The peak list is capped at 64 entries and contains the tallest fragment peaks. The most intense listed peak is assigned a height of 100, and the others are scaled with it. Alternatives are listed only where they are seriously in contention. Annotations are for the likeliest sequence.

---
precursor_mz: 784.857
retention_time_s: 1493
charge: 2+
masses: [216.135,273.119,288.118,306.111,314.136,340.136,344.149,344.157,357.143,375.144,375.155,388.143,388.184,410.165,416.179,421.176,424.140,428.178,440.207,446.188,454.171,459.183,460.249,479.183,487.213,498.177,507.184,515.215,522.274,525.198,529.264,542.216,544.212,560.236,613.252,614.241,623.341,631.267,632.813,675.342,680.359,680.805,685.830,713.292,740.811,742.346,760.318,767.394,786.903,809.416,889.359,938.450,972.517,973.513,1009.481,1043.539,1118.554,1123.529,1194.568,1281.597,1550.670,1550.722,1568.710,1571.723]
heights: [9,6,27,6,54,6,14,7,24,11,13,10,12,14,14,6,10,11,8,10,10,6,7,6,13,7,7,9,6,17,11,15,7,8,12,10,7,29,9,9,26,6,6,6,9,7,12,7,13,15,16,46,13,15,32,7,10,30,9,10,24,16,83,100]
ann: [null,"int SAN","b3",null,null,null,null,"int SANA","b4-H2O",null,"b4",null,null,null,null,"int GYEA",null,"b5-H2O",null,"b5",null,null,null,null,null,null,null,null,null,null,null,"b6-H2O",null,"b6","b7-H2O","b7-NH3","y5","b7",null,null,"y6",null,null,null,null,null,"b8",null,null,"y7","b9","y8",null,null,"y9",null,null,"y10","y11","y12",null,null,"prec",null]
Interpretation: TADSANAEEGYEALK
How sure: confident
Alternatives: none in contention
Share of listed intensity explained: 47%
Bonds covered: 8 of 14
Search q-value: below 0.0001
Species: Caulobacter vibrioides
Neutral mass: 1567.699 Da
Stretches of unproven order: T1-D3, Y11-K15

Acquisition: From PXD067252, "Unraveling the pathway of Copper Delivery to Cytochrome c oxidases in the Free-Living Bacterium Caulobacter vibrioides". Sample from Caulobacter vibrioides NA1000. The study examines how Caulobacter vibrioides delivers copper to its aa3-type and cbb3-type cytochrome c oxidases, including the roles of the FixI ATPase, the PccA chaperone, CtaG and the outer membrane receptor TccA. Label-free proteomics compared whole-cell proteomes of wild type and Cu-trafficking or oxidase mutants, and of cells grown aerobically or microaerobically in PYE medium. Sample conditions: strain: NA1000; material: whole cells. Protease for the digest: trypsin. Instrument: timsTOF Pro.